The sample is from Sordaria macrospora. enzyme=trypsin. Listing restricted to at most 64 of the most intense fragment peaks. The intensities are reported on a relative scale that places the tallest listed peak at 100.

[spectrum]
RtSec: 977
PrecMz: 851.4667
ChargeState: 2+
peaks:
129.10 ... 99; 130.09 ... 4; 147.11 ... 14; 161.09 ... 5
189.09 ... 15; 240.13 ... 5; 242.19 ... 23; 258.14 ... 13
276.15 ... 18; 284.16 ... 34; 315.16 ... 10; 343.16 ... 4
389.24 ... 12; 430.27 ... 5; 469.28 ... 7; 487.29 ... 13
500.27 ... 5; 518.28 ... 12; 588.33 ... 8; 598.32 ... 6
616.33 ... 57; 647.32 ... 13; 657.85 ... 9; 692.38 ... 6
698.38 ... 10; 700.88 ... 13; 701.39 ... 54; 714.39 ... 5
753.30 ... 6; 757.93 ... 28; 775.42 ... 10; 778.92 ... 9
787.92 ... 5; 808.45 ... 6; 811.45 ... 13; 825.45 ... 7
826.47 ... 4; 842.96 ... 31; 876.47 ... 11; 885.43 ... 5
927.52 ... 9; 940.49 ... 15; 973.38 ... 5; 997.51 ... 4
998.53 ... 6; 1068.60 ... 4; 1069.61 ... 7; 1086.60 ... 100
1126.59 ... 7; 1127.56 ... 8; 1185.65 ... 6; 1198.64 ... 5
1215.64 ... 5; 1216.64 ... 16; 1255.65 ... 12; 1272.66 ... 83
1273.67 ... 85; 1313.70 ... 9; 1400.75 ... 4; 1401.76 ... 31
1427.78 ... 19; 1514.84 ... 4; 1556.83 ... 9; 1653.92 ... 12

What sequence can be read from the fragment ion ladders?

At charge 2+, a precursor m/z of 851.4667 gives a neutral mass of 1700.919 Da.

Here is the y series, read from the C-terminus and starting from water plus a proton (19.018):
y1 147.11: +128.09 = K
y2 276.15: +129.04 = E
y3 389.24: +113.09 = L/I
y4 518.28: +129.04 = E
y5 647.32: +129.04 = E
y6 775.42: +128.10 = K
y7 876.47: +101.05 = T
y9 1086.60: +210.13 = tentatively L/I + P, order unknown
y10 1215.64: +129.04 = E
y11 1272.66: +57.02 = G
y12 1400.75: +128.09 = K
From the final y ion to the whole peptide (MH+): 301.18 = a stretch of undetermined residues

The b series is read from the N-terminus and starts from a proton (1.007):
b2 189.09: +188.08 = tentatively S + T, order unknown
b4 430.27: +241.18 = tentatively K + L/I, order unknown
b5 487.29: +57.02 = G
b6 616.33: +129.04 = E
b8 826.47: +210.14 = tentatively L/I + P, order unknown
b9 927.52: +101.05 = T
b? 1313.70: +386.18 = a stretch of undetermined residues
MH+ less water exceeds the last b ion by 370.22, corresponding to a stretch of undetermined residues

Joining the ladders at b 189.09 and y 1400.75: 113.09 = L/I

Sequence with mass gaps: (188.08 Da)LKGE(210.14 Da)TKEELEK. Read L as L or I.

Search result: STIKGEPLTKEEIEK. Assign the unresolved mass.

ST weighs 188.080, for the gap of 188.08.
PL weighs 210.137, for the gap of 210.14.
The whole peptide comes to 1700.920 Da, against 1700.919 measured.

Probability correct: 99%
What each peak is:
147.11: y_1
276.15: y_2
389.24: y_3
518.28: y_4
647.32: y_5
775.42: y_6
876.47: y_7
1086.60: y_9
1215.64: y_10
1272.66: y_11
1400.75: y_12
700.88: y_12++
189.09: b_2
430.27: b_4
487.29: b_5
616.33: b_6
826.47: b_8
927.52: b_9
1313.70: b_12
129.10: y_1-H2O
130.09: y_1-NH3
258.14: y_2-H2O
500.27: y_4-H2O
1068.60: y_9-H2O
284.16: b_3-H2O
469.28: b_5-H2O
598.32: b_6-H2O
808.45: b_8-H2O
161.09: a_2
588.33: a_6
242.19: IK internal
315.16: KGE internal
1273.67: y_11 M+1